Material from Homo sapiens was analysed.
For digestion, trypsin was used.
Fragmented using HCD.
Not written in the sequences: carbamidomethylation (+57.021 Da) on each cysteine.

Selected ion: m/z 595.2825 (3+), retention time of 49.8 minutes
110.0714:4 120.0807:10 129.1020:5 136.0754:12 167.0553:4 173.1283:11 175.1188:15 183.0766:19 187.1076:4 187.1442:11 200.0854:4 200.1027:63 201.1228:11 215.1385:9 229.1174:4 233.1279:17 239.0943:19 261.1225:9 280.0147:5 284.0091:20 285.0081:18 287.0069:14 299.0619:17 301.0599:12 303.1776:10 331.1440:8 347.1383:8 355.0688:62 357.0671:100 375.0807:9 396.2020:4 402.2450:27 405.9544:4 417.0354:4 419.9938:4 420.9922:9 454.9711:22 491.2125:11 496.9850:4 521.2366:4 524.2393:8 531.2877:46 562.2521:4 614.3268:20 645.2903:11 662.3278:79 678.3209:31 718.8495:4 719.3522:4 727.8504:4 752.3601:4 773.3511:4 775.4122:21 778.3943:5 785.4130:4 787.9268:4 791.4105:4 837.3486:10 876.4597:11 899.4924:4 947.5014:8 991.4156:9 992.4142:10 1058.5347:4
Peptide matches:
  AQM[Oxidation]PYTEATIMEVQR, probability 99%
PTMs: oxidation on M3; Elemental formula: C75H122N20O26S2; Error: -1.3 ppm; Share of listed intensity explained: 47%; Bond coverage: 10 of 14; Observed mass: 1782.826 Da
Peaks accounted for: 136.08 = immonium Y; 175.12 = y1; 183.08 = b2-NH3; 187.14 = internal-TI-CO; 200.10 = b2; 201.12 = internal-EV-CO; 215.14 = internal-TI; 229.12 = internal-EV; 233.13 = internal-PY-CO; 261.12 = internal-PY; 303.18 = y2; 347.14 = b3; 402.25 = y3; 491.21 = internal-PYTE; 531.29 = y4; 562.25 = internal-PYTEA; 662.33 = y5; 719.35 = y12^2; 773.35 = b7-CH4SO; 775.41 = y6; 837.35 = b7; 876.46 = y7; 947.50 = y8; 991.42 = b9-H2O; 992.41 = b9-H2O isotope; 1058.53 = y9-H2O